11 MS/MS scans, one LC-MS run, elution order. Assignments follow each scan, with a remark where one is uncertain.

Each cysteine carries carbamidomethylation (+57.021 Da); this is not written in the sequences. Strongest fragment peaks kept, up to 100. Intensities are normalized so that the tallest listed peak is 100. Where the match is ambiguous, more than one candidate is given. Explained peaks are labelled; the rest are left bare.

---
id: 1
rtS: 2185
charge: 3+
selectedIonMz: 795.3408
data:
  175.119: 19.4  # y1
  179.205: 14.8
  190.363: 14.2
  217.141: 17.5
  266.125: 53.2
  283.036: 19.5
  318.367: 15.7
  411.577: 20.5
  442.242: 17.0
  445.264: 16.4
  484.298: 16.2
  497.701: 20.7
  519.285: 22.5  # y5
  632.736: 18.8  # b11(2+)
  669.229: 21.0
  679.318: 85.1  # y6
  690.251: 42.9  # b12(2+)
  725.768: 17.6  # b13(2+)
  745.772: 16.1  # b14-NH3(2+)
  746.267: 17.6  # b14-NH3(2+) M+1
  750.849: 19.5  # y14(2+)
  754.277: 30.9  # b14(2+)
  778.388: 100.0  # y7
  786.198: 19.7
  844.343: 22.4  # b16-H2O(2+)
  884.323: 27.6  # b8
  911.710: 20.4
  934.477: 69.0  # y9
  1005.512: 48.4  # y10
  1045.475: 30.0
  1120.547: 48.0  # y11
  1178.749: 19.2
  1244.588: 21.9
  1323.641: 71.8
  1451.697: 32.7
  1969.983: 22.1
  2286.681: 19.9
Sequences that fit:
  GLGEHDCDHNEDAGVVCSASVR - fairly confident, 90%
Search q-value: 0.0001

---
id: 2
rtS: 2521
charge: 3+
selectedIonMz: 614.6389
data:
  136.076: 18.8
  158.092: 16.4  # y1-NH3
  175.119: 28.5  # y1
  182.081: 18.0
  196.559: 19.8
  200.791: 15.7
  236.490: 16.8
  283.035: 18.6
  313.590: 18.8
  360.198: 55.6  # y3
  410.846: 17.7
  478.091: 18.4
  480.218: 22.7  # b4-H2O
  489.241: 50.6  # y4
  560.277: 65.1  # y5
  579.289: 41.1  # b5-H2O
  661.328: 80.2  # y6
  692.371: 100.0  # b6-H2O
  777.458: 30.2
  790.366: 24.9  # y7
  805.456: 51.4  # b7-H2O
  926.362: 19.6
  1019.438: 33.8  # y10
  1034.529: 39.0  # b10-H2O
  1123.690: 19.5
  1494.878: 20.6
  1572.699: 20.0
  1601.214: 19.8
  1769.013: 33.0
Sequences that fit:
  EPDRVLIGGDETAEGQR - fairly confident, 90%
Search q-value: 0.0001

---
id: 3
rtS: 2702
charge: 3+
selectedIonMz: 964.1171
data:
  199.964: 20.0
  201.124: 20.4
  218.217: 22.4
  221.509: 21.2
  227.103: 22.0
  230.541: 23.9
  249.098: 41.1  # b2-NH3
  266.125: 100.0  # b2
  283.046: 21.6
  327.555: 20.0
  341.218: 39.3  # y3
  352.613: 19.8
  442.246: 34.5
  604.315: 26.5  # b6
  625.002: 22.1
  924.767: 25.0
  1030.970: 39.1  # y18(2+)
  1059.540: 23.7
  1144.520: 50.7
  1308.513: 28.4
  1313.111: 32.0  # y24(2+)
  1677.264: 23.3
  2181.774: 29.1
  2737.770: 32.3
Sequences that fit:
  HQPAAVPEPPQKDEDEEEYVSSSPPK - tentative, 60%

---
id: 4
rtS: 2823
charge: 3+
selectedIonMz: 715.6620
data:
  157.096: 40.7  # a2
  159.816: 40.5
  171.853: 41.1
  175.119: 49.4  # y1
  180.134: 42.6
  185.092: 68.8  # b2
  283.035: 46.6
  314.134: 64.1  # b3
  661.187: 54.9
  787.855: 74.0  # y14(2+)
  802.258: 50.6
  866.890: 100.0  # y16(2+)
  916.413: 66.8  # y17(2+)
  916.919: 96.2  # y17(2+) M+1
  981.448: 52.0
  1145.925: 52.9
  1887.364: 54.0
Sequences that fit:
  SPEVSAGEDQDDAARLEAER - fairly confident, 90%
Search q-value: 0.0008

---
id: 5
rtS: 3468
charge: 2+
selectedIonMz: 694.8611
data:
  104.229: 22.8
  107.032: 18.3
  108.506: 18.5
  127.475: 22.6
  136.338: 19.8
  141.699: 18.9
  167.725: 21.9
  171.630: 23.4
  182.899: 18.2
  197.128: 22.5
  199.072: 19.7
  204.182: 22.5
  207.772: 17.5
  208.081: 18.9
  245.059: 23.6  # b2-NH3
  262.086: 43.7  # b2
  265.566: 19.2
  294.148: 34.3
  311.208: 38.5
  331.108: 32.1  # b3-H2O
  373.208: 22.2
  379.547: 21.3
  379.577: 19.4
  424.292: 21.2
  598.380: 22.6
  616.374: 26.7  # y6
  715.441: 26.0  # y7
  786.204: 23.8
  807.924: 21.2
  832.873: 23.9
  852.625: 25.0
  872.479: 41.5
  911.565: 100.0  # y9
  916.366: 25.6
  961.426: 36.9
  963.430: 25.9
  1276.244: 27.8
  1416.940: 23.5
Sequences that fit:
  M(+15.99)NSEPVVIVSAAR - fairly confident, 90%
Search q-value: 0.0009

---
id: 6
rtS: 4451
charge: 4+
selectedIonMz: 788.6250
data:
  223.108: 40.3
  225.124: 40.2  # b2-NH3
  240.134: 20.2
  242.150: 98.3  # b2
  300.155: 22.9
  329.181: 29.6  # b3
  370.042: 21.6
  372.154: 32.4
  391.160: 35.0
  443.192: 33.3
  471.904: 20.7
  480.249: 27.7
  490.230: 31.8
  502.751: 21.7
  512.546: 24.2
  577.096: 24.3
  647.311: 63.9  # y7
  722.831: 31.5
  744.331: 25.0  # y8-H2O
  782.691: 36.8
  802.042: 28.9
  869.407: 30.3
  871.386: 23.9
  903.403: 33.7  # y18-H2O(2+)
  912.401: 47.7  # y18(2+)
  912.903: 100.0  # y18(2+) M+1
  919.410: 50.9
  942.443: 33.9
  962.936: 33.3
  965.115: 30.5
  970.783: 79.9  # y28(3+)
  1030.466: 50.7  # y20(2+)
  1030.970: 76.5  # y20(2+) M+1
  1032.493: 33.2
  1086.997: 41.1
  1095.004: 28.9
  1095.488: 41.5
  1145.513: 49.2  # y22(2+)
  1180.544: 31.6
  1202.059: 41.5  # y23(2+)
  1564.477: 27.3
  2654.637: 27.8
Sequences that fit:
  LQSYGTVLTEHVSSTELSDRGEDASAAGDR - fairly confident, 90%
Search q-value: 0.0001

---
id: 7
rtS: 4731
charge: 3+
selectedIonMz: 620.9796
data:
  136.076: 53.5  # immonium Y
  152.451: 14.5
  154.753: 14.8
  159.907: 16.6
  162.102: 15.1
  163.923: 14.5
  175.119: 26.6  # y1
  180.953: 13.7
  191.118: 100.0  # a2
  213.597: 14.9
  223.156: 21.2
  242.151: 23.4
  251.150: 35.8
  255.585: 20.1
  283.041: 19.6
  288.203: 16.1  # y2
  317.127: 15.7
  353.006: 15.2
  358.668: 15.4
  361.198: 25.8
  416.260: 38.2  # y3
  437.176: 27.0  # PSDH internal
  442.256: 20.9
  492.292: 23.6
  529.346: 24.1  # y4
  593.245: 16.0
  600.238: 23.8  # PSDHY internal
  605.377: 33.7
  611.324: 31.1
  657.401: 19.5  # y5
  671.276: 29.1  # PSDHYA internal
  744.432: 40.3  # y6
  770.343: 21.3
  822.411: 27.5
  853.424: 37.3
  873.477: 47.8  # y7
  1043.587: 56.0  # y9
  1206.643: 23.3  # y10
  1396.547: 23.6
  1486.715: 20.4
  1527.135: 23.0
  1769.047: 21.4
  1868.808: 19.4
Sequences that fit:
  AFPSDHYAVESQIQLR - confident, 99%
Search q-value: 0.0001
Probably mixed in: HLQIIYQINQAHLDR (3+), giving 251.150: b2 | 492.292: b4 | 605.377: b5 | 611.324: y5 | 853.424: y7

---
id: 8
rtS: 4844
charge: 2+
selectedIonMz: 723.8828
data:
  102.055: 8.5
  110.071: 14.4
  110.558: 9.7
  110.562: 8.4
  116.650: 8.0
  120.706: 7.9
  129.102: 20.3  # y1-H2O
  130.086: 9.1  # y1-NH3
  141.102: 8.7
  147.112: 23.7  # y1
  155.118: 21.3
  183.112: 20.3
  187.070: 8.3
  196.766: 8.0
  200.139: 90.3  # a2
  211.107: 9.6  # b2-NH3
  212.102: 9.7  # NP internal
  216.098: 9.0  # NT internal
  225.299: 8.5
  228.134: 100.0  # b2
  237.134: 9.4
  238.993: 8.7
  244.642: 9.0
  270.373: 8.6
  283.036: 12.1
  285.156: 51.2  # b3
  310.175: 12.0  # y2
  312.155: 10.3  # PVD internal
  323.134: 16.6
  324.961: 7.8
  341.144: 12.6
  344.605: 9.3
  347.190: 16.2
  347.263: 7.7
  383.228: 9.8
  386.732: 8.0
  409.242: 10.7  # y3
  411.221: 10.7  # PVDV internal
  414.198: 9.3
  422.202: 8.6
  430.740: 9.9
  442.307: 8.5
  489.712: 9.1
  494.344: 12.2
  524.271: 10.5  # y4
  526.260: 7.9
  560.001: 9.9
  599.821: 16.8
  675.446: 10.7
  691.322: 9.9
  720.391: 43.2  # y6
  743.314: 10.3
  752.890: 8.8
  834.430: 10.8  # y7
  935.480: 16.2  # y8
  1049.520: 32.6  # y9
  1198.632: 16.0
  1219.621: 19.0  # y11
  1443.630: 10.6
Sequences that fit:
  NLGINTNPVDVYK - confident, 99%
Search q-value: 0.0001

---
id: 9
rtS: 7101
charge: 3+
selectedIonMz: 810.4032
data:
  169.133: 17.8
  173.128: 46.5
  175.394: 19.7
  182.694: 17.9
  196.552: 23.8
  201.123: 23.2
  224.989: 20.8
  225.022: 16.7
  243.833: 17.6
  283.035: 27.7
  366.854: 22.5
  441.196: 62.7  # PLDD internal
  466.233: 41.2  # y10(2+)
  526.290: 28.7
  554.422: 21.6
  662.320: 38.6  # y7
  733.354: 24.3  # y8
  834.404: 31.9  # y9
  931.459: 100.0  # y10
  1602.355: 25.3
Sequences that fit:
  TSSSVPLDDIPVWTPTAGGSGQTR - tentative, 60%

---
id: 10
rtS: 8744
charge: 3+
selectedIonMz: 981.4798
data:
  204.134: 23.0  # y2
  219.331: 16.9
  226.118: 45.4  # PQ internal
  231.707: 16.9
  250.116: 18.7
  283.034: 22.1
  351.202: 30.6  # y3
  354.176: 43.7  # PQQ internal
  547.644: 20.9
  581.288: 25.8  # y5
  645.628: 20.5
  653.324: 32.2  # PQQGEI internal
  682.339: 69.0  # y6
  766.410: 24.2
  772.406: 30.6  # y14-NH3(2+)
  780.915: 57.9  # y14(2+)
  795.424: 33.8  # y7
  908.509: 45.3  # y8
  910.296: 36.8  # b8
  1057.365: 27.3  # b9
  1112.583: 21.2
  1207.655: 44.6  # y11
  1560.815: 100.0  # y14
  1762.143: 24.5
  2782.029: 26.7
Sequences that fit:
  CFNNSDGDFLIVPQQGEILITTEFGK - fairly confident, 90%
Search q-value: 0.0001

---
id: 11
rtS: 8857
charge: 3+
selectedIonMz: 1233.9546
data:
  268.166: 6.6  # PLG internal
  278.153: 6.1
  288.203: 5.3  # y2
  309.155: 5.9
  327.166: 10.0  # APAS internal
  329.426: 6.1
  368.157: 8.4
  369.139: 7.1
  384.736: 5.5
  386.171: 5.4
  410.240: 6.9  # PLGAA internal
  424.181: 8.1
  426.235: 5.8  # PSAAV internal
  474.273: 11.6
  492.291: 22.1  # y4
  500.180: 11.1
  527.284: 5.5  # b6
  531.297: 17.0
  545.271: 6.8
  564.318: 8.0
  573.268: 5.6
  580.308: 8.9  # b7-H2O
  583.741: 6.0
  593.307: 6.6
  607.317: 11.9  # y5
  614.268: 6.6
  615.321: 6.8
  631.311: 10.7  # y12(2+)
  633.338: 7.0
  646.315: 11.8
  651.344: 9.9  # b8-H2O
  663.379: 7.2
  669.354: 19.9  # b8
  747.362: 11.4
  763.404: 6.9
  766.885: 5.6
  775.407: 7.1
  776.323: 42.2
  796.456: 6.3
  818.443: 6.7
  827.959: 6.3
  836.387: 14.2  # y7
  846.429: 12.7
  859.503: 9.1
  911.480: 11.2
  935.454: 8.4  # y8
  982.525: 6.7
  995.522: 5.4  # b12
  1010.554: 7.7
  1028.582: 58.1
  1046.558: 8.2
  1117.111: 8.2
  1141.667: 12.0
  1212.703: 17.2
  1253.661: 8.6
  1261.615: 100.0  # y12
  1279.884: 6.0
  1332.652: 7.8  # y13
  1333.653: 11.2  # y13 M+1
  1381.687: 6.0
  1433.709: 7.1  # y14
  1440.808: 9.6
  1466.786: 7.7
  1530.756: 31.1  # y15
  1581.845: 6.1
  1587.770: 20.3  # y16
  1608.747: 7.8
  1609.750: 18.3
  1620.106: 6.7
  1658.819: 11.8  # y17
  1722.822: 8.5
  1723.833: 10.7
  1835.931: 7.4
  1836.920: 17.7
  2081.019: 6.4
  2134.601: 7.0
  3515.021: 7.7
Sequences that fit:
  STAPLGAAPASAGSLLVDVFSEAGPTAPSAAVNDDGFLR - fairly confident, 90%
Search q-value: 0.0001
Probably mixed in: NSFGLAPAGPLQVLTPVGPNQSIEVALPLSTVGPVMK (3+), giving 278.153: y2 | 474.273: y4 | 531.297: y5 | 818.443: y8 | 1028.582: y10 | 1141.667: y11 | 1212.703: y12 | 1440.808: y14

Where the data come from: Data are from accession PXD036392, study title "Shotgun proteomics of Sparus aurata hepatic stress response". Sample: Sparus aurata. Experimental condition: material: liver; trial: overcrowding; time: 54 days. Proteolysis was carried out with trypsin. Instrument used: Q Exactive.